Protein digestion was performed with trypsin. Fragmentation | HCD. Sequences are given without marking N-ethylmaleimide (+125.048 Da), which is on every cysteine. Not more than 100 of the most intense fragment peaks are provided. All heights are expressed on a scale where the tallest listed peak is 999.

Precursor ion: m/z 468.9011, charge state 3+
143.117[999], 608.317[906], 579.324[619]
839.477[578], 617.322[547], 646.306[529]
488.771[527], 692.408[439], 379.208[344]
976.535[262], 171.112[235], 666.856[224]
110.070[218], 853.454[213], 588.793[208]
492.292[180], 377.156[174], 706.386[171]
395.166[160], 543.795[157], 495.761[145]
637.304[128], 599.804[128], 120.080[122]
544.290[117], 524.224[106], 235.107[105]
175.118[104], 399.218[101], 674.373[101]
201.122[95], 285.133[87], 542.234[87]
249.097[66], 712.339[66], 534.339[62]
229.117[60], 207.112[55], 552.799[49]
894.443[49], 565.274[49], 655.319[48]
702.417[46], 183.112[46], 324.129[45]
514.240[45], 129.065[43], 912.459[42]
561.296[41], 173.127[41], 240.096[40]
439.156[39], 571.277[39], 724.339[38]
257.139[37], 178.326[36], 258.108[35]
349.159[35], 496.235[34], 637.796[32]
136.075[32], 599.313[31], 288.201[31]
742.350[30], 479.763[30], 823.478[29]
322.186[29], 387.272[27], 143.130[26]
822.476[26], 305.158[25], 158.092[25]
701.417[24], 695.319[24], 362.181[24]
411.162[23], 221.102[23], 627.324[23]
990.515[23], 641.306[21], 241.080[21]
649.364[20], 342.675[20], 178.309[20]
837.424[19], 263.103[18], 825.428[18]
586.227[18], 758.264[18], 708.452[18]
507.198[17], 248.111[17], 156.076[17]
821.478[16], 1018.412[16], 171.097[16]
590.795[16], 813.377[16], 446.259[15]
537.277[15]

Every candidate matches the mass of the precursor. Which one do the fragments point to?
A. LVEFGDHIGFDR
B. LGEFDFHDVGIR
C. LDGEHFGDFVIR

The peptide is LDGEHFGDFVIR (C). b and y ions with a match: 2 for A, 4 for B and 13 for C.

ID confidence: confident, 99%
What each peak is: immonium H (110.070), immonium F (120.080), y1-NH3 (158.092), y1 (175.118), a2 (201.122), b2 (229.117), y2 (288.201), y3 (387.272), y8++ (495.761), y4 (534.339), y10++ (588.793), y11-H2O++ (637.304), y11-NH3++ (637.796), y11++ (646.306), y5 (649.364), y6 (706.386), y7 (853.454), y8 (990.515), b9 (1018.412)
Probably mixed in: AVEQHFLSLGFR (3+, m/z 468.59): b2 (171.112), y2 (322.186), y3 (379.208), y4 (492.292), b5 (565.274), y5 (579.324), y6 (692.408), b6 (712.339), b7 (825.428), y7 (839.477), b8 (912.459), y8 (976.535)